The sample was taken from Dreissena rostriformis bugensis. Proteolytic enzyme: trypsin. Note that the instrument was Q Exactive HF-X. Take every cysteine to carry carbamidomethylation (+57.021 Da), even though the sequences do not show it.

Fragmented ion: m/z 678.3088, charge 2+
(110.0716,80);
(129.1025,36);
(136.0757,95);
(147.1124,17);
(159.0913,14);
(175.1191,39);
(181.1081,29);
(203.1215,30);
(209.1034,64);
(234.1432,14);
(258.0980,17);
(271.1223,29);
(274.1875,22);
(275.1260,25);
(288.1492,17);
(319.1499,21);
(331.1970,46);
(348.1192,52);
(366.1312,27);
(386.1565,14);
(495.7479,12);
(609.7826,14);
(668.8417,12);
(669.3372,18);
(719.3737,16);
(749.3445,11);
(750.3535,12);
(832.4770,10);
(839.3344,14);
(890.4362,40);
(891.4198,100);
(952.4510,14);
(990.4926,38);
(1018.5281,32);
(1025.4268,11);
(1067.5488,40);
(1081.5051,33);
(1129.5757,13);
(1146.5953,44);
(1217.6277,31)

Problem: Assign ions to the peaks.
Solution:
110.07	immonium H
129.10	y1-H2O
136.08	immonium Y
147.11	y1
159.09	immonium W
234.14	y2
275.13	b2
331.20	y3
386.16	b3-H2O
609.78	y10++
839.33	b7
952.45	y8
1025.43	b8
1081.51	y9

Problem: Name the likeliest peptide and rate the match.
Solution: HHEGYTNWPSK
Estimated confidence: 99%

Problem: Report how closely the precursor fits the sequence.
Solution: The error is -1.8 ppm relative to the theoretical m/z of 678.3100.

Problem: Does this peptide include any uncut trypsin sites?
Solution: It has none.